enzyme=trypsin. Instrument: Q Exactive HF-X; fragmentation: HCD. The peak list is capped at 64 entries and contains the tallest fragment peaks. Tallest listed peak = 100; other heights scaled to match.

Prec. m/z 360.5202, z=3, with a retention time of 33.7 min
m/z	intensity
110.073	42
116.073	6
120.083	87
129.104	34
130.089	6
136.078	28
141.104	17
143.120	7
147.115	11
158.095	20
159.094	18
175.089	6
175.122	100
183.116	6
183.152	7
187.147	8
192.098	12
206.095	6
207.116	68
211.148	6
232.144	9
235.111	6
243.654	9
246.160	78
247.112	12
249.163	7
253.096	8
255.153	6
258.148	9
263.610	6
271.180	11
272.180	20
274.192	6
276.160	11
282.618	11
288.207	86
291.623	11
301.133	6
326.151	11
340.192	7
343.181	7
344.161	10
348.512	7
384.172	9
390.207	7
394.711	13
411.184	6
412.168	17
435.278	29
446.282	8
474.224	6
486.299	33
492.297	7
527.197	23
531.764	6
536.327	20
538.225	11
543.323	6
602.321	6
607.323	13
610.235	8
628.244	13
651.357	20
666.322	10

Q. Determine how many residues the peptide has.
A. 8 residues.

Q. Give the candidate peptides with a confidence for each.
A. QYHN(deam)TFLR
P(correct): 99%

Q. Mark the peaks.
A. 110.073 imm H | 120.083 imm F | 136.078 imm Y | 158.095 y1-NH3 | 175.122 y1 | 206.095 b3-H2O^2+ | 253.096 int(HN(deam)) | 263.610 b4-H2O^2+ | 271.180 y2-NH3 | 288.207 y2 | 301.133 int(YH) | 394.711 y6^2+ | 411.184 b3-H2O | 412.168 b3-NH3 | 435.278 y3 | 527.197 b4-NH3 | 536.327 y4 | 628.244 b5-NH3 | 651.357 y5

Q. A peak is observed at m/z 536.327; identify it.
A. Identity of m/z 536.327: y4 - the last 4 residues (TFLR), charge 1+.

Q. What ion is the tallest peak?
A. The peak at m/z 175.122 is y1: the last residue (R), charge 1+.

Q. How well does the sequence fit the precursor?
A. The m/z should be 360.5138 in theory, so the error is +17.7 ppm.